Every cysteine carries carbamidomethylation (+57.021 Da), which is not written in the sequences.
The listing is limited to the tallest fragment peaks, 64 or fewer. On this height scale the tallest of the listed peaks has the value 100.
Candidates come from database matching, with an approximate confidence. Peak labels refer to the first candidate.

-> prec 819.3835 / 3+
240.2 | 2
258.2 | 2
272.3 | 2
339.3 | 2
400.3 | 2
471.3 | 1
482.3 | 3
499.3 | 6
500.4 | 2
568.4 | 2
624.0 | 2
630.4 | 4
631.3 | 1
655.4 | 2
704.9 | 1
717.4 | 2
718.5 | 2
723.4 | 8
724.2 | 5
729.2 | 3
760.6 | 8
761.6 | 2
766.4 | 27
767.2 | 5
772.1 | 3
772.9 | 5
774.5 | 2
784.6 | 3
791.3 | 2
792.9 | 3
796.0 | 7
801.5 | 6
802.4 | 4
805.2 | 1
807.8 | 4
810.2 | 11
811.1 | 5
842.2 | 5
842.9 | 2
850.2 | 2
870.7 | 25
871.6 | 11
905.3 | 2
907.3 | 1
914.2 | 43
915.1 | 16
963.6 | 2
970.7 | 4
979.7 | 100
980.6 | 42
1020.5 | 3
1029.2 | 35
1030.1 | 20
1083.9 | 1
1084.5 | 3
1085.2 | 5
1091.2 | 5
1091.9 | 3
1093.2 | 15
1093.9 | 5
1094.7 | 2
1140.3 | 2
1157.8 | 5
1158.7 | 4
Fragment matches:
b4	400.3
b5-NH3	482.3
b5	499.3
b5 iso1	500.4
b6	630.4
b6 iso1	631.3
b7	717.4
y18-H2O^3+ or y18-NH3^3+	723.4
y19-H2O^3+ or y19-NH3^3+	766.4
y13^2+	842.2
y14^2+	870.7
y15^2+	914.2
y16^2+	979.7
y17^2+	1029.2
b19^2+	1091.2
y18^2+	1093.2
y19^2+	1157.8
Top hit: AAEQVMSGYCIQQAEKEKEEK
P(correct): 0.99
Modifications: only the fixed ones
Formula: C102H166N28O38S2
Calculated mass: 2455.1359 Da
Backbone bonds with an ion: 8 of 20
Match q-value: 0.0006
Measured neutral mass: 2455.129 Da

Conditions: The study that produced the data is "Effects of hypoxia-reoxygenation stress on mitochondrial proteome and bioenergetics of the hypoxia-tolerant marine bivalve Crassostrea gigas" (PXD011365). organism=Magallana gigas. Experimental condition: material: gill mitochondria; extract: phosphoprotein-enriched mitochondrial proteins. Digestion of the proteins employed trypsin. These are CID spectra. The fragment scans are low resolution (about ±0.5 m/z).